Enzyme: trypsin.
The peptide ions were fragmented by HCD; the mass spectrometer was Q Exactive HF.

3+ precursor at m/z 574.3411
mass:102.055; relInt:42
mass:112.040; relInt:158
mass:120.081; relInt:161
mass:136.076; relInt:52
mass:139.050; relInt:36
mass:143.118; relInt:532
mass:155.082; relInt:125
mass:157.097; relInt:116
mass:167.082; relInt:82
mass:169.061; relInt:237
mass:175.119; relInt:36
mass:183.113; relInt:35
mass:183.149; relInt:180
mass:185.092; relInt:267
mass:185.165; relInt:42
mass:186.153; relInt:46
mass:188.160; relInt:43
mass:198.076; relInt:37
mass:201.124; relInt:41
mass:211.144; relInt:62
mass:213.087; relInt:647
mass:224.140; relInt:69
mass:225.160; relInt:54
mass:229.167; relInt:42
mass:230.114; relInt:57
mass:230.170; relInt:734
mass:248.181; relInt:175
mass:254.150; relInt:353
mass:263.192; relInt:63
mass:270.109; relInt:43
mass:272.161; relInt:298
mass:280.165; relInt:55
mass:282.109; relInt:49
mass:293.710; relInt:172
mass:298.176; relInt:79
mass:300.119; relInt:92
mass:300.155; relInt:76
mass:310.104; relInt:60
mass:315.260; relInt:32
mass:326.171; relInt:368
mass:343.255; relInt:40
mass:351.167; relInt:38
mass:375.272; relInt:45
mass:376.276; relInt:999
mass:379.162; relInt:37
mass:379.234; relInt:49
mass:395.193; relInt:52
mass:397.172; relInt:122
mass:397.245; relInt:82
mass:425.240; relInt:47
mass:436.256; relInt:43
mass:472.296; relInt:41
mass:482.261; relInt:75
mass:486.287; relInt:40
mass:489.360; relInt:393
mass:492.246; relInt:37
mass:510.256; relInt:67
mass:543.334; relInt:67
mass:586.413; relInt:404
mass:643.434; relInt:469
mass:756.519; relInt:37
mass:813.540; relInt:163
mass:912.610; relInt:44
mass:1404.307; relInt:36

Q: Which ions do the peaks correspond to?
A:
y1 +K(tmt)	376.276
y2 +L	489.360
y3 +P	586.413
y3(2+)	293.710
y4 +G	643.434
y5 +L	756.519
y6 +G	813.540
y7 +V	912.610
b3 +(ac)-SGI	300.155
b2-H2O	169.061
a1	102.055
a3	272.161
int. IPS-H2O	280.165
int. SPD-H2O	282.109
int. IPS	298.176
int. SPD	300.119
int. PDL	326.171
int. PSPD	397.172
int. PDLV	425.240
int. PDLVG	482.261
int. PSPDL	510.256
intact tag	230.170

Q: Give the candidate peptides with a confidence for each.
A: (ac)-SGIPSPDLVGLGPLK(tmt)
Est. probability: 0.99

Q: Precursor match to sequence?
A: Theoretical m/z 574.3397; mass error +2.4 ppm.

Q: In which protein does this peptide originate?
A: Uncharacterized protein (EMIHUDRAFT_434980, R1EKK8), residues 2 to 16.

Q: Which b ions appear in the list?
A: b3.